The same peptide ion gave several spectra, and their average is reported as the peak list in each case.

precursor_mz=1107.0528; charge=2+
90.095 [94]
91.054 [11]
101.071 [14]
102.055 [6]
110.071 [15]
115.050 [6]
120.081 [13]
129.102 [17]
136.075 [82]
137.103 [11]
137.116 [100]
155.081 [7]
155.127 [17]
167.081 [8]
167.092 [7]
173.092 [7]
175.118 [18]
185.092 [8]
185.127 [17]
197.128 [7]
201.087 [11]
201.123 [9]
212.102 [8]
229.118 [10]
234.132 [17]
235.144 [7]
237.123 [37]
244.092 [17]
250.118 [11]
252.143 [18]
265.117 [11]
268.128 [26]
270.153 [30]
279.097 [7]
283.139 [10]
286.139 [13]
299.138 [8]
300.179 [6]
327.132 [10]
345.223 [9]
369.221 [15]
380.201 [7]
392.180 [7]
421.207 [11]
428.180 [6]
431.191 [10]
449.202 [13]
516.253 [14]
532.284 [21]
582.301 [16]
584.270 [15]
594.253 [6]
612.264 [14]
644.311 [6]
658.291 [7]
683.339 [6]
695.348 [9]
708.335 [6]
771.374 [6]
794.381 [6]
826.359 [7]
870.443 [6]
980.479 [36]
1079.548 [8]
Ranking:
- TYK(+8.01)DGAYDLVVPSTYYVDK(+8.01), probability 0.99
Modifications: a heavy SILAC label on K3 and a heavy SILAC label on K19 | Elemental formula: C90[13C]12H149N17[15N]4O33 | Calculated monoisotopic mass: 2212.0911 Da | Matched intensity: 51% | Order taken from the database: T1-Y2, K3-D4, G5-A6, Y7-V10, P12-T14
Peak labels: 136.075 = immonium Y; 137.116 = y1-H2O+; 155.127 = y1+; 237.123 = a2+; 244.092 = int. DGA; 252.143 = y2-H2O+; 265.117 = b2+; 268.128 = int. PST-H2O; 270.153 = y2+; 286.139 = int. PST; 369.221 = y3+; 380.201 = int. K(+8.01)DGA; 392.180 = int. YDL; 428.180 = int. TYY; 449.202 = int. PSTY; 516.253 = b4+; 532.284 = y4+; 612.264 = int. PSTYY; 644.311 = b6+; 695.348 = y5+; 980.479 = y8+; 1079.548 = y9+

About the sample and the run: Material from Escherichia coli was analysed. Note that fragmentation was by HCD.